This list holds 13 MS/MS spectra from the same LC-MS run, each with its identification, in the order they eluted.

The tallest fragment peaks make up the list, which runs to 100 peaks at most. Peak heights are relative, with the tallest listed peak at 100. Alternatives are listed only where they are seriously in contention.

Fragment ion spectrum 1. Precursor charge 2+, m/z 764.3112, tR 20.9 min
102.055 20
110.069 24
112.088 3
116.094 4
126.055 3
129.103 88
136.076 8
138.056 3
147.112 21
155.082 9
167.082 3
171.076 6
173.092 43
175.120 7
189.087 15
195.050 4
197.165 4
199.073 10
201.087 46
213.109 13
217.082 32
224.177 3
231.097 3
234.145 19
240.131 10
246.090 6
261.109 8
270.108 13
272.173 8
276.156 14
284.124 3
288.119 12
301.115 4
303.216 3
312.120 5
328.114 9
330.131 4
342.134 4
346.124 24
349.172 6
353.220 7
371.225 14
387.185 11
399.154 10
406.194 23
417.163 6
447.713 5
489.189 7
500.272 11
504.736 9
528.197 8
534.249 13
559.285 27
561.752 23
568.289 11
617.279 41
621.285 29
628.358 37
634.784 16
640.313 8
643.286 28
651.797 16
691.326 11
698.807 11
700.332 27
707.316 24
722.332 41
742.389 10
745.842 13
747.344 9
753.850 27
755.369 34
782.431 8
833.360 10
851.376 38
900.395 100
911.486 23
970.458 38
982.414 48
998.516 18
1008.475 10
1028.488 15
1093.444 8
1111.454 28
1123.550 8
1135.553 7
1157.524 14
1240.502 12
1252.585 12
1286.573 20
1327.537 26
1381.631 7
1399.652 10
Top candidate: AESEEMETSQGDSK
Confidence: confident, 99%
Runners-up: none in contention
Mass error: +2.4 ppm
Annotated peaks: {"102.055": "imm E", "129.103": "y1-H2O", "147.112": "y1", "173.092": "a2", "201.087": "b2", "234.145": "y2", "270.108": "b3-H2O", "288.119": "b3", "301.115": "int QGD", "328.114": "int ESE-H2O", "346.124": "int ESE", "349.172": "y3", "399.154": "b4-H2O", "406.194": "y4", "417.163": "b4", "528.197": "b5-H2O", "534.249": "y5", "621.285": "y6", "722.332": "y7", "833.360": "y8-H2O", "851.376": "y8", "982.414": "y9", "1093.444": "y10-H2O", "1111.454": "y10", "1240.502": "y11", "1327.537": "y12"}

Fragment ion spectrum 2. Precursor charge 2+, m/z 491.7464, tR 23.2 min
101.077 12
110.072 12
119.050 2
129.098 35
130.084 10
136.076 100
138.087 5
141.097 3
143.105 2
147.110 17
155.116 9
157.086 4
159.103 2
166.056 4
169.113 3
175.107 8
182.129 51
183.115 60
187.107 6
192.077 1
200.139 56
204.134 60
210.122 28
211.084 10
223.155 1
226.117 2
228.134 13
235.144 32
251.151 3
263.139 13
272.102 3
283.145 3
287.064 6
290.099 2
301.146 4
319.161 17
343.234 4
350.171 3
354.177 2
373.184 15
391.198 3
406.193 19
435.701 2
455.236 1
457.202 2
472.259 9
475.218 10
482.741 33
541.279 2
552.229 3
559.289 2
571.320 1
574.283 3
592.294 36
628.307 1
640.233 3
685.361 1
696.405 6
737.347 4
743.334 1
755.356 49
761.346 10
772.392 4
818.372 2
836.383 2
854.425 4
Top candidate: QVYVSSDGK
Confidence: confident, 99%
Runners-up: none in contention
Mass error: +1.5 ppm
Annotated peaks: {"130.084": "y1-NH3", "136.076": "imm Y", "187.107": "y2-NH3", "200.139": "a2", "204.134": "y2", "210.122": "b2-H2O", "228.134": "b2", "235.144": "int VY-CO", "263.139": "int VY", "290.099": "int SSD", "319.161": "y3", "350.171": "int YVS", "373.184": "b3-H2O", "391.198": "b3", "406.193": "y4", "472.259": "b4-H2O", "475.218": "y5-H2O", "482.741": "prec-H2O++", "559.289": "b5-H2O", "574.283": "y6-H2O", "592.294": "y6", "737.347": "y7-H2O", "755.356": "y7", "761.346": "b7-H2O", "818.372": "b8-H2O", "836.383": "b8", "854.425": "y8"}

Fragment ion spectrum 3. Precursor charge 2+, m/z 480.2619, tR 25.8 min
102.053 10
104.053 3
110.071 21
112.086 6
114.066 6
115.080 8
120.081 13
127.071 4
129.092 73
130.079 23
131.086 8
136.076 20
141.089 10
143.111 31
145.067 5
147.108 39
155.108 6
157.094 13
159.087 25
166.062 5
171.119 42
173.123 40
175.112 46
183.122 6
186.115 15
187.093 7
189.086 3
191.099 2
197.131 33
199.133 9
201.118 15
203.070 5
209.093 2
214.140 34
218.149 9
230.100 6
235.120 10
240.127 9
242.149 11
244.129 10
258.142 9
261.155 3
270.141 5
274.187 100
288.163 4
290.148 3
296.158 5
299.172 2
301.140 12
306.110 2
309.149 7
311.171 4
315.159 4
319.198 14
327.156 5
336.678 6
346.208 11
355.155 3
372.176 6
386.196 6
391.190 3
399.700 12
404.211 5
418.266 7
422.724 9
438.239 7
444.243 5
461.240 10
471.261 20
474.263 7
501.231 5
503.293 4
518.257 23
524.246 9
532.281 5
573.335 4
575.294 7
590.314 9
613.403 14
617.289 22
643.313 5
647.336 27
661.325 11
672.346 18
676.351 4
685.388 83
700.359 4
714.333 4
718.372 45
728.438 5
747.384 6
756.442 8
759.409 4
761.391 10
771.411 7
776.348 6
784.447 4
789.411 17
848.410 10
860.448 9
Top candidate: QIAGGDVTAK
Confidence: fairly confident, 90%
Runners-up: none in contention
Mass error: +0.9 ppm
Annotated peaks: {"218.149": "y2", "242.149": "b2", "258.142": "y5-H2O++", "296.158": "b3-NH3", "319.198": "y3", "418.266": "y4", "471.261": "prec-H2O++", "524.246": "b6-H2O", "590.314": "y6", "647.336": "y7", "700.359": "y8-H2O", "718.372": "y8"}

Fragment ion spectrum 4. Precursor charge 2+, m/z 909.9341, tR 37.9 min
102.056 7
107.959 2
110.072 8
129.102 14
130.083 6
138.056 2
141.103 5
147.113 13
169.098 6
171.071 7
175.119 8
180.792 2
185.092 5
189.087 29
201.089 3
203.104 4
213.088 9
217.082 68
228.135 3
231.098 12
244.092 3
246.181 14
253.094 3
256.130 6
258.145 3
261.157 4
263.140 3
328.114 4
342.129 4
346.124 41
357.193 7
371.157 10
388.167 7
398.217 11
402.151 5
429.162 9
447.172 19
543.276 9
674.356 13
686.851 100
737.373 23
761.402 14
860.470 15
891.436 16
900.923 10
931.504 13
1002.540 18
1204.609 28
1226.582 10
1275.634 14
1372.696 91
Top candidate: SEETPASDAAVEKEEVK
Confidence: confident, 99%
Runners-up: none in contention
Mass error: +0.3 ppm
Annotated peaks: {"102.056": "imm E", "129.102": "y1-H2O", "141.103": "int PA-CO", "147.113": "y1", "169.098": "int PA", "189.087": "a2", "203.104": "int ET-CO", "213.088": "int ET-H2O", "217.082": "b2", "231.098": "int ET", "246.181": "y2", "256.130": "int PAS", "258.145": "int EK", "328.114": "b3-H2O", "346.124": "b3", "371.157": "int PASD", "429.162": "b4-H2O", "447.172": "b4", "686.851": "y13++", "737.373": "y14++", "761.402": "y6", "860.470": "y7", "900.923": "prec-H2O++", "931.504": "y8", "1002.540": "y9", "1204.609": "y11", "1275.634": "y12", "1372.696": "y13"}

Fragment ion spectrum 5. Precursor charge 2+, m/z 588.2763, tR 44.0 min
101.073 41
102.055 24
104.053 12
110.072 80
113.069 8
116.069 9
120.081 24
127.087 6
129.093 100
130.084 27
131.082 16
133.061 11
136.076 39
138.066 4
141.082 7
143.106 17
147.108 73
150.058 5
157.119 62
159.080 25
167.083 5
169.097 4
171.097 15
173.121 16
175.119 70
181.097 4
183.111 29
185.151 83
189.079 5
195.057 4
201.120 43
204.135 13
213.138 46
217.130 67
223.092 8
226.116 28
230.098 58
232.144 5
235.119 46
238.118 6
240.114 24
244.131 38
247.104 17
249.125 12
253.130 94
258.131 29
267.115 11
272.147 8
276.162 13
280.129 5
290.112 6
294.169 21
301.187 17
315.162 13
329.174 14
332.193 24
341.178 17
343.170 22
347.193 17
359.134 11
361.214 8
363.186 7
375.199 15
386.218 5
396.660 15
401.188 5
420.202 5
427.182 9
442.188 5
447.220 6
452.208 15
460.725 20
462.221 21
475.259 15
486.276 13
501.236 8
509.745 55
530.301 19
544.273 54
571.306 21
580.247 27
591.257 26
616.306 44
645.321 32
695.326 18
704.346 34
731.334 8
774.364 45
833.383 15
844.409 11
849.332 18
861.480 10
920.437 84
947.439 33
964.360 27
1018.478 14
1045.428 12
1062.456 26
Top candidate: LDNELEDAEK
Confidence: fairly confident, 90%
Runners-up: none in contention
Mass error: +2.3 ppm
Annotated peaks: {"102.055": "imm E", "130.084": "y1-NH3", "201.120": "a2", "315.162": "a3", "347.193": "y3", "462.221": "y4", "591.257": "y5", "704.346": "y6", "833.383": "y7", "947.439": "y8", "1045.428": "y9-NH3", "1062.456": "y9"}

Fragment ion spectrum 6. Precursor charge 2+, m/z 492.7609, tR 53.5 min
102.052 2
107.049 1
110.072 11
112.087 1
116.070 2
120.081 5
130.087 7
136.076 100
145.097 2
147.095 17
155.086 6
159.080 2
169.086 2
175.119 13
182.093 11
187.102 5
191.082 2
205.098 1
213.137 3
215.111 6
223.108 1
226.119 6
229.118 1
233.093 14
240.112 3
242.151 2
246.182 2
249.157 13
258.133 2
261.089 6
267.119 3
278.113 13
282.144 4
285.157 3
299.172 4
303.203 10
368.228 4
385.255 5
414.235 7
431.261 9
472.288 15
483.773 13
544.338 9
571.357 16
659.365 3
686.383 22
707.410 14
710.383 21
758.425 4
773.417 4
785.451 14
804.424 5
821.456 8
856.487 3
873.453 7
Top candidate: YNYIQGVK
Confidence: confident, 99%
Runners-up: none in contention
Mass error: -0.4 ppm
Annotated peaks: {"130.087": "y1-NH3", "136.076": "imm Y", "242.151": "int IQ", "246.182": "y2", "261.089": "b2-NH3", "278.113": "b2", "285.157": "int QGV", "299.172": "int IQG", "303.203": "y3", "414.235": "y4-NH3", "431.261": "y4", "707.410": "y6", "804.424": "y7-NH3", "821.456": "y7"}

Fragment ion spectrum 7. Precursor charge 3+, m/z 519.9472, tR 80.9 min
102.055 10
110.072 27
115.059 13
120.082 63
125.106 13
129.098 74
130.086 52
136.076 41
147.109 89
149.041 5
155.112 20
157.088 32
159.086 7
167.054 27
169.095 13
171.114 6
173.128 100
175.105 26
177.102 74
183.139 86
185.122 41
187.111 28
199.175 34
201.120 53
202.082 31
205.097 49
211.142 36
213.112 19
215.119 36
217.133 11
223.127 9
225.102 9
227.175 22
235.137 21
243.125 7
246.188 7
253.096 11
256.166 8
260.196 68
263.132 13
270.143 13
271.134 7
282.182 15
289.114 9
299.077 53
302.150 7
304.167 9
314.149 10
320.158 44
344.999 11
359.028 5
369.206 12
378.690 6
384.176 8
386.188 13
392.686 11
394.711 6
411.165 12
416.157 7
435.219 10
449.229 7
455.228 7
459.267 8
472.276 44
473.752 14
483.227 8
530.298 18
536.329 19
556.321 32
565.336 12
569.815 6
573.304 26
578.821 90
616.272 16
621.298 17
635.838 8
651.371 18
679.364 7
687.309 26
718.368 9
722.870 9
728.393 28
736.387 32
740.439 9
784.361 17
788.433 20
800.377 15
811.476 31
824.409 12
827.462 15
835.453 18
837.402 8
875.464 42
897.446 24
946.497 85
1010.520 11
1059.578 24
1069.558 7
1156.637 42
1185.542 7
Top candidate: LSSNPLASHDYILK
Confidence: confident, 99%
Runners-up: none in contention
Mass error: -0.1 ppm
Annotated peaks: {"110.072": "imm H", "130.086": "y1-NH3", "136.076": "imm Y", "173.128": "a2", "201.120": "b2", "260.196": "y2", "270.143": "b3-H2O", "282.182": "int PLA", "289.114": "int SSN", "394.711": "y6++", "416.157": "int HDY", "473.752": "y8++", "530.298": "y9++", "569.815": "y10-H2O++", "578.821": "y10++", "621.298": "int PLASHD", "635.838": "y11++", "651.371": "y5", "679.364": "y12++", "722.870": "y13++", "788.433": "y6", "875.464": "y7", "946.497": "y8", "1059.578": "y9", "1156.637": "y10", "1185.542": "b11"}

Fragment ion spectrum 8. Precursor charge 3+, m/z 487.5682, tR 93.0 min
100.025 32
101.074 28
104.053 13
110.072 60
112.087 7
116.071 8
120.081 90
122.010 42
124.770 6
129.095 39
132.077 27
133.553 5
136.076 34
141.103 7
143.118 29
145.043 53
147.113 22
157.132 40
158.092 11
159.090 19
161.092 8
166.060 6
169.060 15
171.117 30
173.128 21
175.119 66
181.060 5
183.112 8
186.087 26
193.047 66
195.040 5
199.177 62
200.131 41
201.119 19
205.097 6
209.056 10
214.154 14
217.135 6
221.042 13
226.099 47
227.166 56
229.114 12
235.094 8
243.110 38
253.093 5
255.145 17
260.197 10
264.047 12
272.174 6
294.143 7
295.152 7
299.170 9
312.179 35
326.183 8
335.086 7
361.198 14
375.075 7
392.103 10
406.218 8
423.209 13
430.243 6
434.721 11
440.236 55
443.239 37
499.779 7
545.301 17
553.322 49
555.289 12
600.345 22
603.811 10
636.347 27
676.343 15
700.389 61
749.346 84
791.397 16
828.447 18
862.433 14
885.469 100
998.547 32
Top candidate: AC[Methylthio]NQLGQFLQHR
Confidence: confident, 99%
Runners-up: none in contention
Mass error: +1.0 ppm
Annotated peaks: {"110.072": "imm H", "112.087": "imm R-NH3", "120.081": "imm F", "158.092": "y1-NH3", "175.119": "y1", "193.047": "a2", "221.042": "b2", "295.152": "y2-NH3", "299.170": "int QLG", "312.179": "y2", "335.086": "b3", "392.103": "int C[Methylthio]NQ", "406.218": "y6-NH3++", "423.209": "y3-NH3", "434.721": "y7-NH3++", "440.236": "y3", "443.239": "y7++", "499.779": "y8++", "553.322": "y4", "700.389": "y5", "828.447": "y6", "885.469": "y7", "998.547": "y8"}

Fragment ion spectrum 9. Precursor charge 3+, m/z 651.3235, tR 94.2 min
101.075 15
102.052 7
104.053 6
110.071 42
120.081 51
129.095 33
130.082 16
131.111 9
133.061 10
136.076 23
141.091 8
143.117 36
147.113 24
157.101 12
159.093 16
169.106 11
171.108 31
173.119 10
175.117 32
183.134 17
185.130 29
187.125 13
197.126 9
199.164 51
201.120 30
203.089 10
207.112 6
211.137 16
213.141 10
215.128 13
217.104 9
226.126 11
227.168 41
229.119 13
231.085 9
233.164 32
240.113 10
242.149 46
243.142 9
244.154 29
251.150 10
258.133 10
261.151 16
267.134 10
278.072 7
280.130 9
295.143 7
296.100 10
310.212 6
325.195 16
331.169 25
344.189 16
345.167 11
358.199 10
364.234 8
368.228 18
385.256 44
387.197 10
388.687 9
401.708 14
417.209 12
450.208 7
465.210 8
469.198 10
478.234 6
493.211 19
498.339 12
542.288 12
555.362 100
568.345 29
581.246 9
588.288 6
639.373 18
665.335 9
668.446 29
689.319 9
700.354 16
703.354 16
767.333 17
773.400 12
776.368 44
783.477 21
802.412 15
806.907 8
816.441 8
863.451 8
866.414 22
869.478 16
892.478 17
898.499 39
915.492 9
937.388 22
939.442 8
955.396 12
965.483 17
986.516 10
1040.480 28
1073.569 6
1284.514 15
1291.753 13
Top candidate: SPQHMADTSVDDIGIPLR
Confidence: confident, 99%
Runners-up: none in contention
Mass error: +0.9 ppm
Annotated peaks: {"104.053": "imm M", "110.071": "imm H", "175.117": "y1", "295.143": "b3-H2O", "368.228": "y3-NH3", "385.256": "y3", "450.208": "b4", "469.198": "b9-H2O++", "498.339": "y4", "555.362": "y5", "581.246": "b5", "668.446": "y6", "783.477": "y7", "898.499": "y8", "937.388": "b9-H2O", "955.396": "b9", "1284.514": "b12"}

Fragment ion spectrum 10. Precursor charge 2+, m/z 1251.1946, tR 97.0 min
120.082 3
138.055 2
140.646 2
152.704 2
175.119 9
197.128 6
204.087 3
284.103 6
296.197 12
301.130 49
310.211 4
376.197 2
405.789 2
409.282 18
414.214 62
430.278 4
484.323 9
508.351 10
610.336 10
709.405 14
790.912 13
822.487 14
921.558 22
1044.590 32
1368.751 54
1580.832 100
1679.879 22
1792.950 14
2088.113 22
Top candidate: YHLPVVIVPDGPAAVSHHQPVLR
Confidence: fairly confident, 90%
Runners-up: none in contention
Mass error: +1.7 ppm
Annotated peaks: {"175.119": "y1", "197.128": "int PV", "296.197": "int PVV", "301.130": "b2", "310.211": "int LPV", "409.282": "int LPVV", "414.214": "b3", "484.323": "y4", "508.351": "int PVVIV", "610.336": "b5", "709.405": "b6", "790.912": "y15++", "822.487": "b7", "921.558": "b8", "1044.590": "y20++", "1368.751": "y13", "1580.832": "y15"}

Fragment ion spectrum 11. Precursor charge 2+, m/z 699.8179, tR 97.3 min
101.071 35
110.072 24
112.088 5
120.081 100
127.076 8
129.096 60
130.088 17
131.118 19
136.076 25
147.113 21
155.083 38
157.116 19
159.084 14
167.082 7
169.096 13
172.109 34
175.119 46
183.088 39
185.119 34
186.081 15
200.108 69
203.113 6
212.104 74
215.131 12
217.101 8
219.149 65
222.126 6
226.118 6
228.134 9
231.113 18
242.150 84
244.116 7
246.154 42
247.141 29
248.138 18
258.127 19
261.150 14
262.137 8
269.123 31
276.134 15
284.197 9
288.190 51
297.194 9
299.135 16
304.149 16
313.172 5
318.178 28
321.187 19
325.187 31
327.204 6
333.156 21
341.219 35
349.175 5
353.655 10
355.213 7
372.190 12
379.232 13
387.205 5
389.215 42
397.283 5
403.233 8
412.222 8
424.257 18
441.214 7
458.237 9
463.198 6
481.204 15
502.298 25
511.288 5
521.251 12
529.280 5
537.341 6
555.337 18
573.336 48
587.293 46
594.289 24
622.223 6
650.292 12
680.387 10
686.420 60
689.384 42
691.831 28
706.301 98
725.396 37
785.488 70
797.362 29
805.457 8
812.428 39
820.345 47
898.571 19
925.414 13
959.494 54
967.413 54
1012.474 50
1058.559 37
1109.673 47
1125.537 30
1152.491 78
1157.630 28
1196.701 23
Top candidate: VFGQFNPGC[Methylthio]VER
Confidence: confident, 99%
Runners-up: none in contention
Mass error: -0.6 ppm
Annotated peaks: {"101.071": "imm Q", "112.088": "imm R-NH3", "120.081": "imm F", "175.119": "y1", "219.149": "a2", "247.141": "b2", "269.123": "int NPG", "333.156": "int FGQ", "353.655": "y6++", "403.233": "y3", "650.292": "y11++", "706.301": "y6", "820.345": "y7", "967.413": "y8", "1152.491": "y10"}

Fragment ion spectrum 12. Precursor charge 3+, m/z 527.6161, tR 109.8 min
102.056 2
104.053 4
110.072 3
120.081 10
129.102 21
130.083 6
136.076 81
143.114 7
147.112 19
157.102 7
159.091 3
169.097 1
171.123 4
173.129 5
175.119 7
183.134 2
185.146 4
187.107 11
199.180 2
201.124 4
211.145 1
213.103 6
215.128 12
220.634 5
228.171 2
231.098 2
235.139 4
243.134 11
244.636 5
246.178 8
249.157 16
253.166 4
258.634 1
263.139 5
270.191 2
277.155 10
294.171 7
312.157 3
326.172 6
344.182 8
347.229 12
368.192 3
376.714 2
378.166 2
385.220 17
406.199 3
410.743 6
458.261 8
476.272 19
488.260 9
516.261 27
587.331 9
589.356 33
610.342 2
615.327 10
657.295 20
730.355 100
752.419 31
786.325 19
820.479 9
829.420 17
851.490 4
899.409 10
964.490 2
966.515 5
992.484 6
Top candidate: IRDMVDVYLETVK
Confidence: confident, 99%
Runners-up: none in contention
Mass error: -1.0 ppm
Annotated peaks: {"102.056": "imm E", "104.053": "imm M", "129.102": "y1-H2O", "136.076": "imm Y", "147.112": "y1", "173.129": "int TV-CO", "201.124": "int TV", "228.171": "y2-H2O", "231.098": "int ET", "243.134": "int LE", "246.178": "y2", "253.166": "b2-NH3", "258.634": "b4++", "263.139": "int VY", "270.191": "b2", "277.155": "int YL", "326.172": "int LET-H2O", "344.182": "int LET", "347.229": "y3", "368.192": "b3-NH3", "376.714": "y6++", "378.166": "int DVY", "385.220": "b3", "406.199": "int YLE", "458.261": "y4-H2O", "476.272": "y4", "516.261": "b4", "587.331": "a5", "589.356": "y5", "615.327": "b5", "730.355": "b6", "752.419": "y6", "829.420": "b7", "851.490": "y7", "964.490": "a8", "966.515": "y8", "992.484": "b8"}

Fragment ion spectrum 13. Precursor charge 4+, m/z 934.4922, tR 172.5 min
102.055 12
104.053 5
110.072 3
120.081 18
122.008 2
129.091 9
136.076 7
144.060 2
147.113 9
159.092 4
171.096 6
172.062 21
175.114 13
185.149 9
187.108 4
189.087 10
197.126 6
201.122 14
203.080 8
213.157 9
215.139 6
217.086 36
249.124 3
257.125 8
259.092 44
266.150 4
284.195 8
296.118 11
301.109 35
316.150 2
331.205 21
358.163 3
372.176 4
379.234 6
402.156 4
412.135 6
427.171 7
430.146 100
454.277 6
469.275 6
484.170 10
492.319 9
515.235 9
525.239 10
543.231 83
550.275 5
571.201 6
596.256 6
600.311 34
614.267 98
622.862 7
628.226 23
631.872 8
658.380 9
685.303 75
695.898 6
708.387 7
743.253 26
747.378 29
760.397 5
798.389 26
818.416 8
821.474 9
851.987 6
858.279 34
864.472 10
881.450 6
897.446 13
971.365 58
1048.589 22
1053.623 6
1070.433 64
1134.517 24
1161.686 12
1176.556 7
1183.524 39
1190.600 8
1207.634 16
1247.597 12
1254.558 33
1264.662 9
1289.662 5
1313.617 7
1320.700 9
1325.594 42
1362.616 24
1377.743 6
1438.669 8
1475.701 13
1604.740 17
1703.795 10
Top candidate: SEIPPALISLGDALITAGAQLVELDLSDNAFGPDGVR
Confidence: fairly confident, 90%
Runners-up: none in contention
Mass error: -0.5 ppm
Annotated peaks: {"102.055": "imm E", "120.081": "imm F", "175.114": "y1", "189.087": "a2", "217.086": "b2", "331.205": "y3", "515.235": "y10-H2O++", "600.311": "y6", "708.387": "b7", "747.378": "y7", "818.416": "y8", "821.474": "b8", "1134.517": "y11", "1247.597": "y12", "1264.662": "b13", "1362.616": "y13", "1377.743": "b14", "1475.701": "y14", "1604.740": "y15", "1703.795": "y16"}

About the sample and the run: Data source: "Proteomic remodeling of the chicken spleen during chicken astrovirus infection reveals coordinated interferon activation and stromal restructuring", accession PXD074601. Sample organism: Gallus gallus. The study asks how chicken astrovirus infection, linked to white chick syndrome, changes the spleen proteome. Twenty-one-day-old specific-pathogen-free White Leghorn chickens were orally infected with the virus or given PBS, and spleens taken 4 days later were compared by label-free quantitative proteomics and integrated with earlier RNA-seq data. Proteins were cut into peptides with trypsin. Acquired on Q Exactive.